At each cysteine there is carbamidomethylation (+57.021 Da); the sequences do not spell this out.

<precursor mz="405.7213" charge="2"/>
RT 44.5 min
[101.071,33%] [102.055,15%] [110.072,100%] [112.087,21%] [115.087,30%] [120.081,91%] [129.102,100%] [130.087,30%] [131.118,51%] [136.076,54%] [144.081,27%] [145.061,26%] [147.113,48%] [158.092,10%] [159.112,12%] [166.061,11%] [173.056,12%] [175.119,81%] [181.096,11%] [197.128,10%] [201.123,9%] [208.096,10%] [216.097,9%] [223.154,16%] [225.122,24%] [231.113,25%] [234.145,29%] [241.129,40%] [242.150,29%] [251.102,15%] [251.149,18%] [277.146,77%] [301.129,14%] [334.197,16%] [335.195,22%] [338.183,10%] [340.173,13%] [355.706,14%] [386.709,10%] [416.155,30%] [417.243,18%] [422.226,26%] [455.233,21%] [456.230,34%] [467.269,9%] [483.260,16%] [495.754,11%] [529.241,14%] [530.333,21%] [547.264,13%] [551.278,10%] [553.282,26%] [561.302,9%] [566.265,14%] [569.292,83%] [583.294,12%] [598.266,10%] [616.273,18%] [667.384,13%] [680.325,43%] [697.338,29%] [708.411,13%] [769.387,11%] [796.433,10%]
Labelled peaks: 147.113 [y1 +K], 234.145 [y2 +S], 335.195 [y3 +T], 422.226 [y4 +S], 569.292 [y5 +F], 242.150 [b2 +LQ], 129.102 [y1-H2O], 130.087 [y1-NH3], 551.278 [y5-H2O], 680.325 [y6-NH3], 340.173 [y6-H2O++], 225.122 [b2-NH3], 101.071 [imm. Q], 120.081 [imm. F]
Peptide: LQFSTSK
Assignment confidence: very high, 99%
Molecular formula: C36H59N9O12
Theoretical neutral mass: 809.4283 Da
Bonds covered: 5 of 6
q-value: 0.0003
Protein's organism: Mus musculus

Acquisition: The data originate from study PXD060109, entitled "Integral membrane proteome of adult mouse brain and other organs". Species: Mus musculus. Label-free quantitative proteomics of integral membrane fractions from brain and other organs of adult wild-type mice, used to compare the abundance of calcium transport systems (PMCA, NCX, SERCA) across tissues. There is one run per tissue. The peptides result from digestion with trypsin.